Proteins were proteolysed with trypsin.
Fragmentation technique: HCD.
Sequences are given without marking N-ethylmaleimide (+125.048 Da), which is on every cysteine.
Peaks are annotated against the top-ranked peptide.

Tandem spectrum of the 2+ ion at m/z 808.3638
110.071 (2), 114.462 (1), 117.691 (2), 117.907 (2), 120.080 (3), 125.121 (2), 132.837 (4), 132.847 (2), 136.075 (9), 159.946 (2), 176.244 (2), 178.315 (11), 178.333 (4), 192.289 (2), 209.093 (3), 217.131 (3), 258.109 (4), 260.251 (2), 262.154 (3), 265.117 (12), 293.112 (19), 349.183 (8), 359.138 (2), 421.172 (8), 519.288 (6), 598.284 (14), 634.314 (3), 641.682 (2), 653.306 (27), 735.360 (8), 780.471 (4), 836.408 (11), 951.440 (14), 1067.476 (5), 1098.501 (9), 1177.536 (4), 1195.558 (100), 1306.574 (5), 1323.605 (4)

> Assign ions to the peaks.
y2 +SR at 262.15 | y3 +S at 349.18 | y5 +AV at 519.29 | y6 +D at 634.31 | y7 +T at 735.36 | y8 +T at 836.41 | y9 +D at 951.44 | y10 +F at 1098.50 | y11 +P at 1195.56 | y11++ at 598.28 | y12 +Q at 1323.61 | b2 +YE at 293.11 | b3 +Q at 421.17 | y11-H2O at 1177.54 | y12-H2O++ at 653.31 | a2 at 265.12 | int(EQ) at 258.11 | imm F at 120.08 | imm Y at 136.08

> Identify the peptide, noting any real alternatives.
YEQPFDTTDAVSSR (prob. 99%)

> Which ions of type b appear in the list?
b2 and b3.

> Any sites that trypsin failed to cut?
No missed sites.